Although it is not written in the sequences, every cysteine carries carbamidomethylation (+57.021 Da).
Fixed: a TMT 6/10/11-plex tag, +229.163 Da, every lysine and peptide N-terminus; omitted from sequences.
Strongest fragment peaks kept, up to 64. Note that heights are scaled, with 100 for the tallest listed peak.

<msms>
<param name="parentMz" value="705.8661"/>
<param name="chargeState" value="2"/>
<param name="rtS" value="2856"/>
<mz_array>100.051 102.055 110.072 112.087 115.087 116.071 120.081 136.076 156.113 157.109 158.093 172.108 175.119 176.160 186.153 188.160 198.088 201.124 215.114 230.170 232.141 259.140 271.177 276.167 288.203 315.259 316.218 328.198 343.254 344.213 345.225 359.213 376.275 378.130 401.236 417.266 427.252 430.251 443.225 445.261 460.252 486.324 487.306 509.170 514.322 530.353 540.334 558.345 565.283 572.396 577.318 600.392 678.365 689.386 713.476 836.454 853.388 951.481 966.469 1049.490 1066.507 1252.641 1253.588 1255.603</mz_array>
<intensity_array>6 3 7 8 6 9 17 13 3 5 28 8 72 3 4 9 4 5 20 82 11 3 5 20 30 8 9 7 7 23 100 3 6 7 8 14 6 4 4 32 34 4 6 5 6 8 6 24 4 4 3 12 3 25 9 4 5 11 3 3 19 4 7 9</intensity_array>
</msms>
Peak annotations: 112.087: R-NH3 immonium, 120.081: F immonium, 157.109: y1-H2O, 158.093: y1-NH3, 175.119: y1, 215.114: y2-NH3, 230.170: tag ion, 232.141: y2, 316.218: a1, 328.198: y3-NH3, 344.213: b1, 345.225: y3, 378.130: internal-FDD, 417.266: a2, 427.252: b2-H2O, 443.225: y4-NH3, 445.261: b2, 460.252: y4, 509.170: internal-MFDD, 530.353: a3, 540.334: b3-H2O, 558.345: b3, 689.386: b4, 836.454: b5, 853.388: y7, 951.481: b6, 966.469: y8, 1049.490: b7-NH3, 1066.507: b7
Peptide: NTIMFDDIGR
Match confidence: 99%
Modified residues: only the fixed ones
Monoisotopic mass: 1409.7176 Da
Mass error: +0.0 ppm
Bond coverage: 9 of 9
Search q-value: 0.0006
Protein match: Ubiquitin-like domain-containing CTD phosphatase 1 (Ublcp1, Q8BGR9)
Protein positions: 247-256
Organism: Mus musculus
Measured neutral mass: 1409.718 Da
Residues the ladder does not order: none

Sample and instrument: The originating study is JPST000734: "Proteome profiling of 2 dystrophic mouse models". Material from Mus musculus was analysed. Conditions of this sample: strain: C57BL/6 background; material: tibialis anterior muscle; health: mixed: healthy and Duchenne muscular dystrophy models; multiplexed genotypes: wild type, mdx, mdx52 (3 mice each); fraction: IEF fraction 27. For digestion, trypsin was used. Instrument: Q Exactive, HCD.